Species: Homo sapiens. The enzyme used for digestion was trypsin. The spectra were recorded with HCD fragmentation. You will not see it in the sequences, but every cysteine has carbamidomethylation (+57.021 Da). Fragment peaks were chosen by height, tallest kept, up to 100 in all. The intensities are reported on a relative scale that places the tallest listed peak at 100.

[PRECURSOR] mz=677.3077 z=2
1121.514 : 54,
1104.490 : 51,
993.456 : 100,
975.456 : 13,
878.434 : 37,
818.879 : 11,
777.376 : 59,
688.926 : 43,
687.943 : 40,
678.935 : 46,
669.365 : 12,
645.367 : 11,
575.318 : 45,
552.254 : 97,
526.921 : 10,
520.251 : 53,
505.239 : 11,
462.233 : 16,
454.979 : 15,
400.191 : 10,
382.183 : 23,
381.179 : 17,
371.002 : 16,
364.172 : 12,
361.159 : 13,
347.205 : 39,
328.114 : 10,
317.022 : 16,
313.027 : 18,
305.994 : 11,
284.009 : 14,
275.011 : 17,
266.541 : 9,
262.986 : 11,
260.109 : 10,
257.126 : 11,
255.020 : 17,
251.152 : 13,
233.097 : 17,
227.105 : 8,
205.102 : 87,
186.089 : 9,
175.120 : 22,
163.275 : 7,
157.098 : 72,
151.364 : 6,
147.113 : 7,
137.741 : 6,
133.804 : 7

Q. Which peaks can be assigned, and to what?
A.
y1: 175.120
y3: 347.205
y4: 462.233
y5: 575.318
y7: 777.376
y8: 878.434
y9: 993.456
y10: 1121.514
b2: 233.097
b3: 361.159
y10-NH3: 1104.490
y10-H2O++: 552.254
a2: 205.102
int. MQ: 260.109

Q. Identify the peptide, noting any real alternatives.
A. TMQN(deam)TSDLDTAR (99%)

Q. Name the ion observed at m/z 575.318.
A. m/z 575.318 is y5: the last 5 residues (LDTAR), charge 1+.

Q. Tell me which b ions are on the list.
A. b2 and b3.